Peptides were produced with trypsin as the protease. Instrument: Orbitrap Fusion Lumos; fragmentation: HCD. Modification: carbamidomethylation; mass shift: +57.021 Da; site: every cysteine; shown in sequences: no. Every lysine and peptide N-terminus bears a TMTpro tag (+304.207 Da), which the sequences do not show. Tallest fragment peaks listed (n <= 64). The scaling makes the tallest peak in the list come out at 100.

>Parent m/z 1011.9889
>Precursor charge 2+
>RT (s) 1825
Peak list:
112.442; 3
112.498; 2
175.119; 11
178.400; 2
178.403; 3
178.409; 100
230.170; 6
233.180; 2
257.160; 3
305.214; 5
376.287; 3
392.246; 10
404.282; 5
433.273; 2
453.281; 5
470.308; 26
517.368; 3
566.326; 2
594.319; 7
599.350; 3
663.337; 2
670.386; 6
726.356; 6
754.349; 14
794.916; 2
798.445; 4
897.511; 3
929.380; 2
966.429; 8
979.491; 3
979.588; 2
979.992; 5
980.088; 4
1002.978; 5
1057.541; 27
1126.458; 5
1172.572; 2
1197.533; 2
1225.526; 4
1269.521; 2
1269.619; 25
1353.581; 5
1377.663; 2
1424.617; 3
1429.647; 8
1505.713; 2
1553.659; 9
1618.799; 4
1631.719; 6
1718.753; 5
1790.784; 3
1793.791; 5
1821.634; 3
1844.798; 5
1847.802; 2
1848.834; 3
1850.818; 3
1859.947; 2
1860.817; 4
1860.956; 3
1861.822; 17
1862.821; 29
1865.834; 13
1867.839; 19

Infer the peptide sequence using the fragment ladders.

The precursor at m/z 1011.9889, charge 2+, has a neutral mass of 2021.963 Da.

y ladder, read from the C-terminal end, beginning with water plus a proton (19.018):
y1 175.119: +156.101 = R
y? 470.308: +295.189 = a gap of unknown composition
y? 599.350: +129.042 = E
y? 670.386: +71.036 = A
y? 798.445: +128.059 = Q
y? 897.511: +99.066 = V
y? 1057.541: +160.030 = C(+57.02)
y? 1172.572: +115.031 = D
y? 1269.619: +97.047 = P
y? 1429.647: +160.028 = C(+57.02)
y? 1631.719: +202.072 = a gap, perhaps A + M, or D + S
Step from the final y ion to the whole peptide (MH+): 391.25 = S with the terminal +304.21

From the N-terminus, the b series, with one proton (1.007) as its origin:
b1 392.246: +391.239 = S with the terminal +304.21
b? 594.319: +202.073 = a gap, perhaps A + M, or D + S
b? 754.349: +160.030 = C(+57.02)
b? 966.429: +212.080 = a gap, perhaps D + P
b? 1126.458: +160.029 = C(+57.02)
b? 1225.526: +99.068 = V
b? 1353.581: +128.055 = Q
b? 1424.617: +71.036 = A
b? 1553.659: +129.042 = E
b? 1848.834: +295.175 = a gap of unknown composition
Beyond the last b ion, up to the whole peptide (MH+, less water): 156.13 = R

Combined: S{202.073}CPDCVQAE{295.175}R. These steps give only the mass of each gap.

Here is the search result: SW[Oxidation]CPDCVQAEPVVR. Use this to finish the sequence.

202.073: W[Oxidation], 202.074 by calculation
295.175: PVV, 295.190 by calculation
Calculated mass 2021.962 Da; observed 2021.963 Da.

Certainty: probable, 90%
Peaks accounted for: 175.119 y1 | 257.160 y2-NH3 | 305.214 intact tag | 392.246 b1 | 453.281 y4-NH3 | 470.308 y4 | 566.326 a2 | 594.319 b2 | 599.350 y5 | 670.386 y6 | 726.356 a3 | 754.349 b3 | 798.445 y7 | 897.511 y8 | 966.429 b5 | 1002.978 prec-H2O(2+) | 1057.541 y9 | 1126.458 b6 | 1172.572 y10 | 1197.533 a7 | 1225.526 b7 | 1269.619 y11 | 1353.581 b8 | 1424.617 b9 | 1429.647 y12 | 1553.659 b10 | 1631.719 y13 | 1848.834 b13